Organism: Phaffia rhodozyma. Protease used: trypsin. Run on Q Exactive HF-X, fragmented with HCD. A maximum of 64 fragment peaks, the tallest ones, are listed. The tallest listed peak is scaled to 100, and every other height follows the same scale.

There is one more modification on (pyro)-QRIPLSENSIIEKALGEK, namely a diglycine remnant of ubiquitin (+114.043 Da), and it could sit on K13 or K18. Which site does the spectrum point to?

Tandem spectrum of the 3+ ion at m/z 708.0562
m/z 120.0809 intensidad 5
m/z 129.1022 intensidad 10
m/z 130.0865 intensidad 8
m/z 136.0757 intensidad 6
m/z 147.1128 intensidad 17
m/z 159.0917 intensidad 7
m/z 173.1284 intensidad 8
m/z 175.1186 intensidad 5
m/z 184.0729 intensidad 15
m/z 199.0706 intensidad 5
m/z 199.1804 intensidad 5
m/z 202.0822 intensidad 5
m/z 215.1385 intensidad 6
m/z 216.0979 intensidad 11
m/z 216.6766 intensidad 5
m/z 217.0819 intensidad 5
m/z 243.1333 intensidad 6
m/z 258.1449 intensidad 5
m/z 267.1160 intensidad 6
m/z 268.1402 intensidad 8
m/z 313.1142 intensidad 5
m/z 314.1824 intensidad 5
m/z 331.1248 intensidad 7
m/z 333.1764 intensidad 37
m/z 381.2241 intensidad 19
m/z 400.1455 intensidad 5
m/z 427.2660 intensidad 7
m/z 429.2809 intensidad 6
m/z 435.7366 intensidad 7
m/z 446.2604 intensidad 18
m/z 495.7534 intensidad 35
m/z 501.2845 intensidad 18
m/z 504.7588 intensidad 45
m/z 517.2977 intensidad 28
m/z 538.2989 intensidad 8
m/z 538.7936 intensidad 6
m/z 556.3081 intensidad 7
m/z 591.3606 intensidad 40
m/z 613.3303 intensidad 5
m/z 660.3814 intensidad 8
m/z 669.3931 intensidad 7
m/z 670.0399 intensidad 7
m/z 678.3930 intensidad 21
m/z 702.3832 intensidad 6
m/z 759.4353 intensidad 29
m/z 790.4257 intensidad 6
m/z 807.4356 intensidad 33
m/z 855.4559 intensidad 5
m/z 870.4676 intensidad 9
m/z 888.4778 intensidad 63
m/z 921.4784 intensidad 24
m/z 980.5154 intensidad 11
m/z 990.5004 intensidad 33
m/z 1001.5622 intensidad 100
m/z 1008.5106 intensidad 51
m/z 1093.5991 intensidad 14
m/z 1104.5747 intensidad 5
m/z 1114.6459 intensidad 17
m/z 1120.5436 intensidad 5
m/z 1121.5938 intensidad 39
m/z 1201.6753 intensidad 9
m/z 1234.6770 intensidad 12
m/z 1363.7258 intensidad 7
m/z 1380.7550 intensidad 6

y(3) at 333.1764, y(4) at 446.2604 and y(5) at 517.2977 can be matched with the modification on K13, but not with it on K18. The peptide is (pyro)-QRIPLSENSIIEK(gg)ALGEK; the site is K13.

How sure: 99%
Peak identities: 129.1022 [y(1)-H2O]; 130.0865 [y(1)-NH3]; 147.1128 [y(1)]; 184.0729 [NS-H2O internal]; 199.0706 [SE-H2O internal]; 202.0822 [NS internal]; 215.1385 [IE-CO internal]; 217.0819 [SE internal]; 243.1333 [IE internal]; 258.1449 [y(2)-H2O]; 268.1402 [b(2)]; 313.1142 [SEN-H2O internal]; 314.1824 [K(gg)A internal]; 331.1248 [SEN internal]; 333.1764 [y(3)]; 381.2241 [b(3)]; 427.2660 [K(gg)AL internal]; 435.7366 [y(7)-H2O++]; 446.2604 [y(4)]; 495.7534 [b(9)-H2O++]; 501.2845 [y(8)++]; 504.7588 [b(9)++]; 517.2977 [y(5)]; 556.3081 [IEK(gg)A internal]; 591.3606 [b(5)]; 660.3814 [b(6)-H2O]; 678.3930 [b(6)]; 702.3832 [prec-NH3+++]; 759.4353 [y(6)]; 807.4356 [b(7)]; 870.4676 [y(7)-H2O]; 888.4778 [y(7)]; 921.4784 [b(8)]; 980.5154 [a(9)]; 990.5004 [b(9)-H2O]; 1001.5622 [y(8)]; 1008.5106 [b(9)]; 1093.5991 [a(10)]; 1104.5747 [b(10)-NH3]; 1114.6459 [y(9)]; 1121.5938 [b(10)]; 1201.6753 [y(10)]; 1234.6770 [b(11)]; 1363.7258 [b(12)]